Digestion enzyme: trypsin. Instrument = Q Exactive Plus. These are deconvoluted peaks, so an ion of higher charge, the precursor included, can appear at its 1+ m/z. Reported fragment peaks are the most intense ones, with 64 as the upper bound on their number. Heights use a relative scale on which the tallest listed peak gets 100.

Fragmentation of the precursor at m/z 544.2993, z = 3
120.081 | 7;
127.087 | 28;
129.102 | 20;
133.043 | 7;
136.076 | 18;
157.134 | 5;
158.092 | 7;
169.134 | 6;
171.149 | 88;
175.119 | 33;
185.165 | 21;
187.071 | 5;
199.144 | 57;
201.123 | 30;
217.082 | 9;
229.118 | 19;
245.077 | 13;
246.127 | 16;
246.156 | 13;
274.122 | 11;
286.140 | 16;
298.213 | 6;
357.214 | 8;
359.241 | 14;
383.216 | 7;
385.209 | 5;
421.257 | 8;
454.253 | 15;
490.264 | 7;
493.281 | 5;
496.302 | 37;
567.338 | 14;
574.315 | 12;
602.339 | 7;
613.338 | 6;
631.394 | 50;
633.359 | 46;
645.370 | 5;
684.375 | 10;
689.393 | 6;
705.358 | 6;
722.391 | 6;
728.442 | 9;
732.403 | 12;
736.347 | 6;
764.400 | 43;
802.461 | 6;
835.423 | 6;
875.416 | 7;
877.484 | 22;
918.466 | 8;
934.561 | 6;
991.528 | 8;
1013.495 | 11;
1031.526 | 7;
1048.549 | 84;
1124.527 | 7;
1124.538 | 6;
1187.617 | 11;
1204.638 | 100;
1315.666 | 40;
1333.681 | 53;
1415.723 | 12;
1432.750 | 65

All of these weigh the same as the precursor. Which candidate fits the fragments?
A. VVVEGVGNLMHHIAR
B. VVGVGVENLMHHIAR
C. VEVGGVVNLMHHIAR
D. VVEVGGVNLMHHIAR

Answer: A
Ion matches (b and y): 15 for A, 10 for B, 10 for C and 12 for D.

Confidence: 99%
Peak identities: 158.092 y1-NH3, 171.149 a2, 175.119 y1, 187.071 internal EG, 199.144 b2, 201.123 internal VE-CO, 229.118 internal VE, 246.156 y2, 286.140 internal VEG, 298.213 b3, 359.241 y3, 385.209 internal VVEG, 496.302 y4, 574.315 y10^2, 633.359 y5, 764.400 y6, 877.484 y7, 991.528 y8, 1031.526 y9-NH3, 1048.549 y9, 1187.617 y11-NH3, 1204.638 y11, 1315.666 y12-H2O, 1333.681 y12, 1415.723 y13-NH3, 1432.750 y13